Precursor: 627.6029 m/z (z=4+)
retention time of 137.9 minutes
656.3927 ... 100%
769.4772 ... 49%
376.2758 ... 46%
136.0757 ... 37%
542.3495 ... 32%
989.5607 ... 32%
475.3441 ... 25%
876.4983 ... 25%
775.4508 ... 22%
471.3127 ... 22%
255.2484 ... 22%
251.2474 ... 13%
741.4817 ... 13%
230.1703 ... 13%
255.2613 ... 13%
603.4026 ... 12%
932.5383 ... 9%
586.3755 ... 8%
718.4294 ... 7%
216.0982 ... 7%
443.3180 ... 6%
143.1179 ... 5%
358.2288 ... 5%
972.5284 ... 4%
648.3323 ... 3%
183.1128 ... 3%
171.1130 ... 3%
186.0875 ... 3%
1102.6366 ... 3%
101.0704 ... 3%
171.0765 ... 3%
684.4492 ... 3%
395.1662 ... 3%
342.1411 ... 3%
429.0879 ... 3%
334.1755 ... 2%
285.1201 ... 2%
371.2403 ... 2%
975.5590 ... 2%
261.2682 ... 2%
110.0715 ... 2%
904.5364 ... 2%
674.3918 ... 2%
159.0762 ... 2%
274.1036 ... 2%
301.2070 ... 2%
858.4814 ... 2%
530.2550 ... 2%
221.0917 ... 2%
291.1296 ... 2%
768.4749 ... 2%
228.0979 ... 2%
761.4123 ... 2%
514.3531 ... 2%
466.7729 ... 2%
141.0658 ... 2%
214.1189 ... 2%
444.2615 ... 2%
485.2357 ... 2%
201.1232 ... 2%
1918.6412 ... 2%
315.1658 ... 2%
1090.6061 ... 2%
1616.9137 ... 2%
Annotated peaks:
- 101.0704: immonium Q
- 136.0757: immonium Y
- 141.0658: internal TG-18
- 143.1179: internal GI-28
- 159.0762: internal TG
- 171.1130: internal GI
- 183.1128: internal VT-18
- 186.0875: internal AN
- 201.1232: internal VT
- 214.1189: internal NV
- 216.0982: internal TN
- 221.0917: internal YG
- 230.1703: tag ion
- 274.1036: internal TGD
- 301.2070: b1
- 315.1658: internal TNV
- 334.1755: internal LYG
- 358.2288: b2
- 376.2758: y1
- 443.3180: a3
- 471.3127: b3
- 475.3441: y2
- 514.3531: a4
- 542.3495: b4
- 586.3755: y3-17
- 603.4026: y3
- 656.3927: b5
- 718.4294: y4
- 741.4817: a6
- 769.4772: b6
- 775.4508: y5
- 858.4814: y6-18
- 876.4983: y6
- 932.5383: b7
- 972.5284: b8-17
- 975.5590: y7
- 989.5607: b8
- 1102.6366: b9
Candidate: (+229.16)-AGIANLYGIAGSTNVTGDQVK(+229.16)
Chance of being right: 99%
Could also be: none found
PTMs: a TMT 6/10/11-plex tag on the N-terminus and a TMT 6/10/11-plex tag on K21
Chemical formula: C104[13C]8H185N27[15N]2O35
Calculated monoisotopic mass: 2506.3797 Da
Precursor mass error: +1.1 ppm
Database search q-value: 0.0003
Residues the ladder does not order: A10-N14

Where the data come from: Sampled organism(s): Cyprinodon variegatus. Liver proteins extracted in urea/thiourea/CHAPS by sonication, acetone precipitated, trypsin digested, TMT10-plex labelled, pooled, high-pH reversed-phase fractionated into 8 fractions; nanoLC (EASY-nLC) ESI-MS/MS on LTQ Orbitrap Elite. The sample: run type: fraction series; material: liver; sex: male; TMT mix: 5 ethinyl estradiol 100 ng/L pools and 5 solvent control (DMSO) pools; time: 7 days exposure. Digestion was done with trypsin. The spectra were recorded on LTQ Orbitrap Elite.